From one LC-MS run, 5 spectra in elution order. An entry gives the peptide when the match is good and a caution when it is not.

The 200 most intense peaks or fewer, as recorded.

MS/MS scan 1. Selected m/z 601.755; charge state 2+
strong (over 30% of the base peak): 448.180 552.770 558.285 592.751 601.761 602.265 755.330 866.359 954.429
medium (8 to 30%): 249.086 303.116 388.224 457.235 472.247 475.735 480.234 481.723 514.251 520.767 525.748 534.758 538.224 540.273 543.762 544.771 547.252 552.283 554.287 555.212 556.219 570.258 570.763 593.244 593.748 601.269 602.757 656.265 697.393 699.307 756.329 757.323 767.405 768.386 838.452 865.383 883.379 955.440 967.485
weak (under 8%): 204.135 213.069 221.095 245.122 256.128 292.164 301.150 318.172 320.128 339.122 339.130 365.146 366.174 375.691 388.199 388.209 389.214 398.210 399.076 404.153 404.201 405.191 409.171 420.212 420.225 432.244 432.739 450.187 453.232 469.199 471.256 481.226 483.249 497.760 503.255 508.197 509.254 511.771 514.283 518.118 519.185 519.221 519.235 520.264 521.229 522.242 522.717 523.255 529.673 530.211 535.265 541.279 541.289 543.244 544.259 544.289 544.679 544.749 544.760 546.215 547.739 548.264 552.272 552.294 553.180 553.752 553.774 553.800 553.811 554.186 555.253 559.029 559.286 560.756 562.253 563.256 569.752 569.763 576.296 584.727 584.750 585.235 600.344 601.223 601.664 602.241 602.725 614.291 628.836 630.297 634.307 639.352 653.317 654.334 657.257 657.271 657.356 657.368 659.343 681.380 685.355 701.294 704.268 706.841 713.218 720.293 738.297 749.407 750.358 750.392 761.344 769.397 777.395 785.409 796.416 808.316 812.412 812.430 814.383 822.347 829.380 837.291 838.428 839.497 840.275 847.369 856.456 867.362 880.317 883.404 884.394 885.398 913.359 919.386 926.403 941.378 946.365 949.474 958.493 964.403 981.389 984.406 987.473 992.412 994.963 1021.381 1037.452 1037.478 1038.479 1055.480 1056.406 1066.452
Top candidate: M[Oxidation]TAQVTS[Phospho]PSGK (95%) or M[Oxidation]TAQVTSPS[Phospho]GK (5%)
The fragments leave the site open.
Peaks accounted for for the leading candidate:
* 204.135 = y2
* 388.224 = y4
* 555.212 = y5
* 656.265 = y6
* 755.330 = y7
* 883.379 = y8
* 954.429 = y9
* 1055.480 = y10
* 249.086 = b2
* 320.128 = b3
* 448.180 = b4
* 547.252 = b5
* 1056.406 = b10
* 457.235 = y5-H3PO4
* 558.285 = y6-H3PO4
* 657.368 = y7-H3PO4
* 738.297 = y7-NH3
* 785.409 = y8-H3PO4
* 865.383 = y8-H2O
* 866.359 = y8-NH3
* 856.456 = y9-H3PO4
* 469.199 = y9-NH3 2+
* 1037.452 = y10-H2O
* 519.235 = y10-H2O 2+
* 256.128 = b3-CH4SO
* 630.297 = b6-H2O
* 814.383 = b8-H3PO4
* 981.389 = b9-H2O
* 221.095 = a2
* 552.770 = parent-H3PO4 2+
* 592.751 = parent-H2O 2+
* 593.244 = parent-NH3 2+
* 601.761 = parent 2+
* 301.150 = int(TAQ)
* 556.219 = y5 isotope
* 559.286 = y6-H3PO4 isotope
* 593.748 = parent-NH3 2+ isotope
* 602.265 = parent 2+ isotope
* 657.271 = y6 isotope
* 756.329 = y7 isotope
* 867.362 = y8-NH3 isotope
* 955.440 = y9 isotope

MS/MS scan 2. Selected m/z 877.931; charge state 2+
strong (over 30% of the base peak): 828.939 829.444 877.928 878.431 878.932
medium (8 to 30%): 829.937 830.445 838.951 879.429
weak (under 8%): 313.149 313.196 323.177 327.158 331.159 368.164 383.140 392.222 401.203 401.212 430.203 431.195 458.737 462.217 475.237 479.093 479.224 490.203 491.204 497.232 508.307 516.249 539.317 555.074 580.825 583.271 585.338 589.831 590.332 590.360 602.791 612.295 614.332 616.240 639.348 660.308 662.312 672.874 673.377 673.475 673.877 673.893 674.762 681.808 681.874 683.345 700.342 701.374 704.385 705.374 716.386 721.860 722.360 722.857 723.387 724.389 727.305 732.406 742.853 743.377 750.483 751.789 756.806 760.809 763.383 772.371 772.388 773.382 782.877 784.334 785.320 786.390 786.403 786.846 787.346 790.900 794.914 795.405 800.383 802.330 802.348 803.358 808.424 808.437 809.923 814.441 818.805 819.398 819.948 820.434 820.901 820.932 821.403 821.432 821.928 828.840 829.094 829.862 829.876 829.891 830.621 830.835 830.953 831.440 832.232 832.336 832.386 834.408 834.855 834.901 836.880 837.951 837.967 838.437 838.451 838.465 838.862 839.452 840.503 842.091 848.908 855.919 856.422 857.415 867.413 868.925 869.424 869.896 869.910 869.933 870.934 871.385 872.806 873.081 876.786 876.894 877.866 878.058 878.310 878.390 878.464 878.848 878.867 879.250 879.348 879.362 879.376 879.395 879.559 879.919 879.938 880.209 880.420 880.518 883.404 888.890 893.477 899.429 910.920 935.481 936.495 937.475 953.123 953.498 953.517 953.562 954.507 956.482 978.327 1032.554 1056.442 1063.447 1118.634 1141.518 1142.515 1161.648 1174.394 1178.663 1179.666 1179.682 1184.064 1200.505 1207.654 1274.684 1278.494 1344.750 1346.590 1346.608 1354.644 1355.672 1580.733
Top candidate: PNTPS[Phospho]PKPLEGRPER (98%)
Peaks accounted for:
* 401.212 = y3
* 614.332 = y5
* 743.377 = y6
* 953.517 = y8
* 1178.663 = y10
* 589.831 = y10 2+
* 721.860 = y12 2+
* 772.388 = y13 2+
* 313.149 = b3
* 802.348 = b7
* 1141.518 = b10
* 1354.644 = b12
* 1580.733 = b14
* 838.437 = y7-H2O
* 1161.648 = y10-NH3
* 580.825 = y10-H2O 2+
* 1344.750 = y12-H3PO4
* 672.874 = y12-H3PO4 2+
* 723.387 = y13-H3PO4 2+
* 763.383 = y13-H2O 2+
* 820.901 = y14-NH3 2+
* 479.224 = b5-H3PO4
* 784.334 = b7-H2O
* 785.320 = b7-NH3
* 828.939 = parent-H3PO4 2+
* 868.925 = parent-H2O 2+
* 869.424 = parent-NH3 2+
* 877.928 = parent 2+
* 490.203 = int(PS[Phospho]PK)
* 700.342 = int(PS[Phospho]PKPL)
* 673.377 = y12-H3PO4 2+ isotope
* 673.877 = y12-H3PO4 2+ 2nd isotope
* 722.360 = y12 2+ isotope
* 722.857 = y12 2+ 2nd isotope
* 803.358 = b7 isotope
* 821.403 = y14-NH3 2+ isotope
* 829.444 = parent-H3PO4 2+ isotope
* 869.933 = parent-NH3 2+ isotope
* 1142.515 = b10 isotope

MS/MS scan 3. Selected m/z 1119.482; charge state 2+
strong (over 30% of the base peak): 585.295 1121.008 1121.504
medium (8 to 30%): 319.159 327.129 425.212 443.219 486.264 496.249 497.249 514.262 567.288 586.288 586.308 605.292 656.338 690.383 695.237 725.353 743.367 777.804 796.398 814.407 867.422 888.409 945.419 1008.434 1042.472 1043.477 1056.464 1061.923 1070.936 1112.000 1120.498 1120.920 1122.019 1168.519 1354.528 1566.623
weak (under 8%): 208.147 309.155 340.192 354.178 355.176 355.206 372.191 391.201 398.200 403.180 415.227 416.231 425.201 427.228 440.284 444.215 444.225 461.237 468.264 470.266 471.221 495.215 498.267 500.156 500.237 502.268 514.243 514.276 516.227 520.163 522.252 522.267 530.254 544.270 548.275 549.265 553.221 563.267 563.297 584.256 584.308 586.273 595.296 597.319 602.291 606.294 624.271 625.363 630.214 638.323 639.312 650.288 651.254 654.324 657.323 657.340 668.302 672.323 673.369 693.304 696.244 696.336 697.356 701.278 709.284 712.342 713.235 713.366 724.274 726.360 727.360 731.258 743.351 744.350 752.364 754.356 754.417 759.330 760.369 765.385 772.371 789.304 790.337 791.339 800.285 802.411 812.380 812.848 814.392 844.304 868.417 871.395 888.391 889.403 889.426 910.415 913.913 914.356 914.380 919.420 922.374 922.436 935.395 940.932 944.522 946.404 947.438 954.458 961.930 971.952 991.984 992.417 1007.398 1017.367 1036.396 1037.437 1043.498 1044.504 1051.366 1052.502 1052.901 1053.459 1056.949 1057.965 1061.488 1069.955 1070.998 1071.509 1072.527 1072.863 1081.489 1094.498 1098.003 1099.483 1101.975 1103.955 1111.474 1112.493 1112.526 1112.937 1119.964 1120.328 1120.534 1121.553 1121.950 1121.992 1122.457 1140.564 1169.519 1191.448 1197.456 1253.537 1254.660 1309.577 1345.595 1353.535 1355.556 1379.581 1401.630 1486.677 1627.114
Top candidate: AAAASAAAASAASGS[Phospho]PGPGEGSAGGEK (90%) or AAAASAAAASAAS[Phospho]GSPGPGEGSAGGEK (5%)
The fragments leave the site open.
Peaks accounted for for the leading candidate:
* 461.237 = y5
* 548.275 = y6
* 605.292 = y7
* 791.339 = y9
* 888.409 = y10
* 945.419 = y11
* 1042.472 = y12
* 1353.535 = y15
* 372.191 = b5
* 443.219 = b6
* 514.262 = b7
* 585.295 = b8
* 656.338 = b9
* 743.367 = b10
* 814.407 = b11
* 444.215 = y5-NH3
* 530.254 = y6-H2O
* 871.395 = y10-NH3
* 1191.448 = y13-H2O
* 1168.519 = y14-H3PO4
* 354.178 = b5-H2O
* 425.212 = b6-H2O
* 496.249 = b7-H2O
* 567.288 = b8-H2O
* 638.323 = b9-H2O
* 725.353 = b10-H2O
* 796.398 = b11-H2O
* 867.422 = b12-H2O
* 954.458 = b13-H2O
* 415.227 = a6
* 486.264 = a7
* 309.155 = int(PGPG)
* 444.225 = b6 isotope
* 606.294 = y7 isotope
* 657.340 = b9 isotope
* 726.360 = b10-H2O isotope
* 1043.477 = y12 isotope
* 1169.519 = y14-H3PO4 isotope

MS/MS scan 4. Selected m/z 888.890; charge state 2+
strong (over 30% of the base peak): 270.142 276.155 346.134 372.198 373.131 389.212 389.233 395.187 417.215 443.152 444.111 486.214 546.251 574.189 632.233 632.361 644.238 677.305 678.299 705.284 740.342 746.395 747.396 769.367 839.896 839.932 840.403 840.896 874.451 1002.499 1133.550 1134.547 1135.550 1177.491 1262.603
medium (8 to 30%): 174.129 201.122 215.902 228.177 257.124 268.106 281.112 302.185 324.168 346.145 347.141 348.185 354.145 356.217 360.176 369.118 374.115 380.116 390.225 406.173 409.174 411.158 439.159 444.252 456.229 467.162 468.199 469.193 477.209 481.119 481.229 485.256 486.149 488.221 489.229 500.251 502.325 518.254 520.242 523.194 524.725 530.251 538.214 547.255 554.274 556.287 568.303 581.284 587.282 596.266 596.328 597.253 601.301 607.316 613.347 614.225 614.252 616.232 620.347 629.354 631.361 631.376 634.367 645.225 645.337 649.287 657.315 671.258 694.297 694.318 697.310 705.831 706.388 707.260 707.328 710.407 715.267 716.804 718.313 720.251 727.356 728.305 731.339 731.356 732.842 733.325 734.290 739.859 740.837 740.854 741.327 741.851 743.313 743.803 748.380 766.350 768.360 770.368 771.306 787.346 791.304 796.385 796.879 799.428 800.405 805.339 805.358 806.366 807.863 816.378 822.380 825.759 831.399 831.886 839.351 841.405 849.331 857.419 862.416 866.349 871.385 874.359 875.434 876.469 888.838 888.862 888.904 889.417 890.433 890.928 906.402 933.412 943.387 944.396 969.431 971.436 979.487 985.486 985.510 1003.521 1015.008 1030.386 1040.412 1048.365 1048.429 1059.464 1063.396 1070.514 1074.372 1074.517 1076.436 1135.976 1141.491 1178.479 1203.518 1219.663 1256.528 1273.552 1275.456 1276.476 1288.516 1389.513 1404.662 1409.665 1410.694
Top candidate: SLS[Phospho]FEMQQDELIEK (60%) or S[Phospho]LSFEMQQDELIEK (35%)
The fragments leave the site open.
Peaks accounted for for the leading candidate:
* 276.155 = y2
* 389.233 = y3
* 502.325 = y4
* 631.361 = y5
* 746.395 = y6
* 874.451 = y7
* 1002.499 = y8
* 1133.550 = y9
* 1262.603 = y10
* 1409.665 = y11
* 201.122 = b2
* 644.238 = b5
* 1275.456 = b10
* 613.347 = y5-H2O
* 857.419 = y7-NH3
* 985.486 = y8-NH3
* 739.859 = y12-H3PO4 2+
* 796.385 = y13-H3PO4 2+
* 270.142 = b3-H3PO4
* 417.215 = b4-H3PO4
* 546.251 = b5-H3PO4
* 677.305 = b6-H3PO4
* 805.358 = b7-H3PO4
* 933.412 = b8-H3PO4
* 1048.429 = b9-H3PO4
* 1177.491 = b10-H3PO4
* 839.896 = parent-H3PO4 2+
* 356.217 = int(ELI)
* 547.255 = b5-H3PO4 isotope
* 747.396 = y6 isotope
* 806.366 = b7-H3PO4 isotope
* 840.403 = parent-H3PO4 2+ isotope
* 1134.547 = y9 isotope
* 1135.550 = y9 2nd isotope

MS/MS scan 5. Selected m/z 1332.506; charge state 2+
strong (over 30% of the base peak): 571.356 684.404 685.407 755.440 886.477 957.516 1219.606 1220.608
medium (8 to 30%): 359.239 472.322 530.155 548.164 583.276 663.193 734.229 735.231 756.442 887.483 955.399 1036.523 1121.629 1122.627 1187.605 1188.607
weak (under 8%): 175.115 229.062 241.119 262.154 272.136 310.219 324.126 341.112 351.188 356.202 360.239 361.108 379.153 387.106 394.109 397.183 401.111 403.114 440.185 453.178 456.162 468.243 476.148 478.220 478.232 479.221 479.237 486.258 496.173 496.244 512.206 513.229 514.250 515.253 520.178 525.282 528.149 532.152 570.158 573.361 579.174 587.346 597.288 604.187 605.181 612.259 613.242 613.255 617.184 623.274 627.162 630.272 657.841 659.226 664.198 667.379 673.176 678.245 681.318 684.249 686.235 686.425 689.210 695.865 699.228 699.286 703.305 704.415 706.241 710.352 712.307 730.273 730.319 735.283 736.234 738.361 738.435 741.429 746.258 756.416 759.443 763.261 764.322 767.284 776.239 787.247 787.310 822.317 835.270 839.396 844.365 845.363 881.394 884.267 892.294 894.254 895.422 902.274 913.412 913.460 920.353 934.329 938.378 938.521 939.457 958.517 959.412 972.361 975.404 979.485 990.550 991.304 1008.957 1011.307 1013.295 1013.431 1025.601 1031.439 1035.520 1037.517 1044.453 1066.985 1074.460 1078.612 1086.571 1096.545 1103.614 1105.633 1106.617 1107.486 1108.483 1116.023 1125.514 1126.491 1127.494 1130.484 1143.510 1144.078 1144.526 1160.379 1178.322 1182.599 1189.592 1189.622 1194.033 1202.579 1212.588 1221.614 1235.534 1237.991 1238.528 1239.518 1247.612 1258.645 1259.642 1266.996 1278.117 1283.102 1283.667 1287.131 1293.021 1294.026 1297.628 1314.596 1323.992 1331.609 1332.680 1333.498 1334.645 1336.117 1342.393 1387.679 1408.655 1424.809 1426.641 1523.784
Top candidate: MGDDEDAC[Carbamidomethyl]S[Phospho]DTEATEAMAPDILAR (60%) or MGDDEDAC[Carbamidomethyl]SDT[Phospho]EATEAMAPDILAR (40%)
The fragments leave the site open.
Peaks accounted for for the leading candidate:
* 359.239 = y3
* 472.322 = y4
* 587.346 = y5
* 684.404 = y6
* 755.440 = y7
* 886.477 = y8
* 957.516 = y9
* 1086.571 = y10
* 1187.605 = y11
* 1258.645 = y12
* 1387.679 = y13
* 1266.996 = y23 2+
* 548.164 = b5
* 663.193 = b6
* 734.229 = b7
* 894.254 = b8
* 667.379 = y6-NH3
* 1074.460 = y20-H3PO4 2+
* 401.111 = b4-H2O
* 530.155 = b5-H2O
* 1323.992 = parent-NH3 2+
* 360.239 = y3 isotope
* 664.198 = b6 isotope
* 685.407 = y6 isotope
* 735.231 = b7 isotope
* 736.234 = b7 2nd isotope
* 756.442 = y7 isotope
* 887.483 = y8 isotope
* 958.517 = y9 isotope
* 1188.607 = y11 isotope
* 1259.642 = y12 isotope

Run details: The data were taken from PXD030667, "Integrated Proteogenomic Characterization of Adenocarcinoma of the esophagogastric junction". Organism(s): Homo sapiens. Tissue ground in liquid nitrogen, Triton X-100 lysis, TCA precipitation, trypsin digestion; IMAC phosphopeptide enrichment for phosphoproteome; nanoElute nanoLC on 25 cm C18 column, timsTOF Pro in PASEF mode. The proteins were cleaved with trypsin.